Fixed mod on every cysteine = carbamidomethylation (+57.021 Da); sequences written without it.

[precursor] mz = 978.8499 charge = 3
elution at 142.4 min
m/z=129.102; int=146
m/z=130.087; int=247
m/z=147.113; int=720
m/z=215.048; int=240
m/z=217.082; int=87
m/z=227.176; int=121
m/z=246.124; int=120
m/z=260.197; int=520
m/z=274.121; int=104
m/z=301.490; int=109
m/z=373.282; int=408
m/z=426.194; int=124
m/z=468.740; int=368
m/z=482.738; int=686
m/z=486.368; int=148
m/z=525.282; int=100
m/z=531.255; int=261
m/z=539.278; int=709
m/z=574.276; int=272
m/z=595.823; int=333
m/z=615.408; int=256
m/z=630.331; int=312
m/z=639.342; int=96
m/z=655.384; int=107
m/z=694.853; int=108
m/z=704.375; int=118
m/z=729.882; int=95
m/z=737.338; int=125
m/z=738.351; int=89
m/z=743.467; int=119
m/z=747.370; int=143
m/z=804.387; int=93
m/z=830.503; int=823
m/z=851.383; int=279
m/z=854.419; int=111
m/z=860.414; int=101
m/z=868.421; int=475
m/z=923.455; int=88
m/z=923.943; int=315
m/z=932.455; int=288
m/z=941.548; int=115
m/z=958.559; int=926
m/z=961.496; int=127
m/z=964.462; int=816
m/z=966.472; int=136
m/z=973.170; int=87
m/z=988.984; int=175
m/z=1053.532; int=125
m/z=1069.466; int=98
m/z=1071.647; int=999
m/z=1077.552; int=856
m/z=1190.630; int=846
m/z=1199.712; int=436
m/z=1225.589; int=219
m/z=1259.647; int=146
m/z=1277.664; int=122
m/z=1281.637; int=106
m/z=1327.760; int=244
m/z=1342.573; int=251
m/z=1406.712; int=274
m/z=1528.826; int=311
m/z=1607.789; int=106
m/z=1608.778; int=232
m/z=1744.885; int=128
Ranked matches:
1. AVEHHYNILLSESNQQLQSQELLIK (confidence 0.99)
Mods: none
Elemental formula: C129H208N36O42
Monoisotopic mass: 2933.5247 Da
Matched intensity: 83%
Protein match: CDK5 regulatory subunit-associated protein 2 (CDK5RAP2, A0A8V1AGH3)
Protein's organism: Gallus gallus
Measured neutral mass: 2933.528 Da
Stretches of unproven order: A1-H5
Explained peaks: [(129.102, "y1-H2O"), (130.087, "y1-NH3"), (147.113, "y1"), (217.082, "internal SE"), (227.176, "internal IL"), (260.197, "y2"), (373.282, "y3"), (426.194, "b7^2"), (482.738, "b8^2"), (486.368, "y4"), (539.278, "b9^2"), (574.276, "b5"), (595.823, "b10^2"), (615.408, "y5"), (630.331, "b11-H2O^2"), (639.342, "b11^2"), (655.384, "y11-H2O^2"), (694.853, "b12-H2O^2"), (737.338, "b6"), (743.467, "y6"), (747.370, "b13^2"), (804.387, "b14^2"), (830.503, "y7"), (851.383, "b7"), (868.421, "b15^2"), (923.455, "b16-H2O^2"), (923.943, "b16-NH3^2"), (932.455, "b16^2"), (941.548, "y8-NH3"), (958.559, "y8"), (964.462, "b8"), (973.170, "p-NH3^3"), (988.984, "b17^2"), (1071.647, "y9"), (1077.552, "b9"), (1190.630, "b10"), (1199.712, "y10"), (1259.647, "b11-H2O"), (1277.664, "b11"), (1281.637, "b22^2"), (1327.760, "y11"), (1406.712, "b12"), (1528.826, "y13"), (1607.789, "b14"), (1744.885, "y15")]

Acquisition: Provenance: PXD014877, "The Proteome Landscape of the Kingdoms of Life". Automated in-StageTip (PreOmics iST) lysis, reduction and alkylation at 95 °C, trypsin/LysC digestion; eukaryotic peptides fractionated into 8 high-pH reversed-phase fractions; nanoLC on uPAC micropillar columns, label-free DDA on Q Exactive HF-X. Sample conditions: organism: Gallus gallus; fraction: high-pH fraction 7. Protease used: trypsin. Fragmentation method: HCD.